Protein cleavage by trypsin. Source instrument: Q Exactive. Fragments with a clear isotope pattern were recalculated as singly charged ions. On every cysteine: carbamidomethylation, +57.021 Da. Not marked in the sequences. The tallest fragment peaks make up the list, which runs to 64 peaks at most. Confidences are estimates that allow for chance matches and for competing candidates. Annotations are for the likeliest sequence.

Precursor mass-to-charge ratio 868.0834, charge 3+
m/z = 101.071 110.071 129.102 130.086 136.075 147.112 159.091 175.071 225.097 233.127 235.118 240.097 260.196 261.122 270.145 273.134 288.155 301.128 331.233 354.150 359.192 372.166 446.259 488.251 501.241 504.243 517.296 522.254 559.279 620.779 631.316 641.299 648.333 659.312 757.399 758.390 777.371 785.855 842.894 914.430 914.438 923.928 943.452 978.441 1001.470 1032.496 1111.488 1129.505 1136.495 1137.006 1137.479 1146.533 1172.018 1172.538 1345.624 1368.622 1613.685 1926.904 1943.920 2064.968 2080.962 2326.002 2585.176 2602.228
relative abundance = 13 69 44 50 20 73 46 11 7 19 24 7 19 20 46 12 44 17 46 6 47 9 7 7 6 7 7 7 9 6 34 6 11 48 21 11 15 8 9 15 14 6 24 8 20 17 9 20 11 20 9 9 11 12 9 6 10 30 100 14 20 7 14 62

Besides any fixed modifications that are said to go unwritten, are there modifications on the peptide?
Nope.

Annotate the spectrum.
y1 +K 147.112; y2 +L 260.196; y3 +A 331.233; y4 +D 446.259; y5 +A 517.296; y6 +M 648.333; y7 +E 777.371; y8 +H 914.438; y9 +S 1001.470; y9²⁺ 501.241; y14²⁺ 785.855; y16²⁺ +YL 923.928; y17 +P 1943.920; y18 +H 2080.962; b2 +SS 175.071; b3 +L 288.155; b4 +A 359.192; b5 +Y 522.254; b6 +H 659.312; b20²⁺ 1136.495; b21²⁺ +A 1172.018; y1-H2O 129.102; y1-NH3 130.086; y6-NH3 631.316; y11-NH3²⁺ 620.779; y12-NH3 1368.622; y17-NH3 1926.904; b3-H2O 270.145; b5-H2O 504.243; b6-H2O 641.299; b21-NH3 2326.002; precursor 2602.228; int(SH) 225.097; int(PY-CO) 233.127; int(HP) 235.118; int(PY) 261.122; int(YH-CO) 273.134; int(YH) 301.128; int(AYH) 372.166; int(PYLN) 488.251; imm(Q) 101.071; imm(H) 110.071; imm(Y) 136.075; b20²⁺ isotope 1137.006

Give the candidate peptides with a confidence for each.
SSLAYHPYLNAQQQSHEMADALK
Reliability: 99%
Other candidates: nothing close

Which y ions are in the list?
y1, y2, y3, y4, y5, y6, y7, y8, y9, y14, y16, y17 and y18.

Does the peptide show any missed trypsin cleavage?
No missed cleavages.

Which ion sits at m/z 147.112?
The m/z 147.112 peak is y1, meaning the last residue (K), charge 1+.

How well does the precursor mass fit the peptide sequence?
m/z calculated: 868.0833. Resulting error: +0.1 ppm.